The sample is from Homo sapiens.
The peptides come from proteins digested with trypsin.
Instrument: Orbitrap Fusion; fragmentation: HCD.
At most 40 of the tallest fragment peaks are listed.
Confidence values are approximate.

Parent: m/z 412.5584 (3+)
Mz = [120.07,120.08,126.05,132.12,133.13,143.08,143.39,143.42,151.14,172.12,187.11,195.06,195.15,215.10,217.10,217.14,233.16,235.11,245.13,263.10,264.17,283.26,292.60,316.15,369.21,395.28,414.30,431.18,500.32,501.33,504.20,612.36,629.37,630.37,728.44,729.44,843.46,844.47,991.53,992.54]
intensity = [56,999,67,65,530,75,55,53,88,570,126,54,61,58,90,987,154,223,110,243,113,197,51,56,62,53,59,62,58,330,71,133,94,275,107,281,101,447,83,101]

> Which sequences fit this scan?
MIFDVESMK[Label:2H(4)]K[Label:2H(4)], probability 99%

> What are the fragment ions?
120.08: Imm-F; 133.13: y1-H2O; 151.14: y1; 187.11: int. DV-CO; 215.10: int. DV; 217.14: a2; 235.11: int. FD-CO; 245.13: b2; 263.10: int. FD; 264.17: int. MK[Label:2H(4)]; 283.26: y2; 316.15: int. VES; 414.30: y3; 431.18: int. DVES; 501.33: y4; 612.36: y5-H2O; 630.37: y5; 729.44: y6; 844.47: y7; 991.53: y8

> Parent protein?
Poly [ADP-ribose] polymerase 1 (PARP1, P09874), residues 675 to 684.

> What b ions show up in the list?
b2.

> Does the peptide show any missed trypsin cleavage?
Count: 0.